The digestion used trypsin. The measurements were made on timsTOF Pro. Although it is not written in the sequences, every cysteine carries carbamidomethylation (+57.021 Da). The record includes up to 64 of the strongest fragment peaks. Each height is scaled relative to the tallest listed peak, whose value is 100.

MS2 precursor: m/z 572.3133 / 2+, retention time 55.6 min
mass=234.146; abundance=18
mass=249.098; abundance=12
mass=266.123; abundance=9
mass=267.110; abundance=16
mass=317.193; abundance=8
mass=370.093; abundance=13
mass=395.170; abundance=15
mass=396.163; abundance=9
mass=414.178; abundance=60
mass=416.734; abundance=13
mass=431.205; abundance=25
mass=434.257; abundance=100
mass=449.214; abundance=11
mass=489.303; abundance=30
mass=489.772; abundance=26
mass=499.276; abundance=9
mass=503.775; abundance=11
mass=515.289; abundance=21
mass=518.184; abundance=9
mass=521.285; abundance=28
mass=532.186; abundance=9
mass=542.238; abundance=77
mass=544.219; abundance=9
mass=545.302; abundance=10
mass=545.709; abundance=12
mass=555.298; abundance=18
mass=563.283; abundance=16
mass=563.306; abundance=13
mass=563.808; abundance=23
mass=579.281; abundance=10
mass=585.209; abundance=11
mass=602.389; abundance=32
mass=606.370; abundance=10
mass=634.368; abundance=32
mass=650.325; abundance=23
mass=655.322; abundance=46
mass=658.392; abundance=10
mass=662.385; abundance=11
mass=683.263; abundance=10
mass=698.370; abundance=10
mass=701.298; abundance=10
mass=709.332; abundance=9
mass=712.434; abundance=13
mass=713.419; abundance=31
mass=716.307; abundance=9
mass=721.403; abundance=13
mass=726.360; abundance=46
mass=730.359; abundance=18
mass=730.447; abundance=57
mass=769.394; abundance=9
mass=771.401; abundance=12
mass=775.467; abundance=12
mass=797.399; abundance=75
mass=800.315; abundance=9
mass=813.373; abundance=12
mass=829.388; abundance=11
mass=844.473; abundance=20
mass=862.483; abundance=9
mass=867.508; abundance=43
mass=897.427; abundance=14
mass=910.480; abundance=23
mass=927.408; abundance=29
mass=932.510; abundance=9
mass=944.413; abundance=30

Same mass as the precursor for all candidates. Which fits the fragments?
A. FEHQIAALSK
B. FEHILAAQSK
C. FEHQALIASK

A: FEHQIAALSK. Counting the matched b and y ions gives 12 for A, 6 for B and 9 for C.

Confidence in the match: very high
Ions assigned: y(8)²⁺ 434.257, b(4) 542.238, b(7) 797.399, b(3) 414.178, y(7) 730.447, b(5) 655.322, b(6) 726.360, y(8) 867.508, y(6) 602.389, y(7)-NH3 713.419, y(5) 489.303, y(9)-H2O²⁺ 489.772, b(8) 910.480, y(2) 234.146, int(EH) 267.110, int(EHQ) 395.170, y(7)-H2O 712.434, precursor-H2O²⁺ 563.306, int(EH-H2O) 249.098, b(6)-NH3 709.332, b(3)-H2O 396.163, int(HQ) 266.123